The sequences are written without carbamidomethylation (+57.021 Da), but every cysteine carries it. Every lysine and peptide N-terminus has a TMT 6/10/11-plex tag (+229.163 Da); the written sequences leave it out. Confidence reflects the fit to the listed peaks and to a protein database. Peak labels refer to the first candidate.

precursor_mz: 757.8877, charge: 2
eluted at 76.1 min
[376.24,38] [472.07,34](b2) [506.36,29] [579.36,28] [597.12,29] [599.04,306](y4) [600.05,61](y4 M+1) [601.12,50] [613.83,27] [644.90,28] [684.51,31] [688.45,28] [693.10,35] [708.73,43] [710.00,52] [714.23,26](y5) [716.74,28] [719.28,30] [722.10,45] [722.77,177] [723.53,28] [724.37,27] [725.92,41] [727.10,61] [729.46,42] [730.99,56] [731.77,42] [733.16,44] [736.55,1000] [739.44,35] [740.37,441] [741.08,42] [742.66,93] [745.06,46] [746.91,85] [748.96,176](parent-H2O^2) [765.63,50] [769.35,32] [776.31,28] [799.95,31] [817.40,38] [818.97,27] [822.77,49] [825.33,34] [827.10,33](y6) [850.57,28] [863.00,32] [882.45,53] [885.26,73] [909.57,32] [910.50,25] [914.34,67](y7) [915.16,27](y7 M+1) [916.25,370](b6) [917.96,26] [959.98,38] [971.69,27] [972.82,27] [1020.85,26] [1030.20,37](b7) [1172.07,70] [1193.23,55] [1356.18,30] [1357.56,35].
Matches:
  LEESLDNYFR, very high
Mods: only the fixed ones
Chemical formula: C65[13C]4H104N15[15N]O22
Cleavages seen: 6 of 9
Order not shown by the fragments: L1-E2, Y8-R10

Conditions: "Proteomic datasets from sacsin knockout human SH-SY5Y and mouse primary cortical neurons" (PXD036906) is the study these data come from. The sample derives from Mus musculus. Cleavage enzyme: trypsin. Fragmentation | CID. The fragment scans are low resolution (about ±0.5 m/z).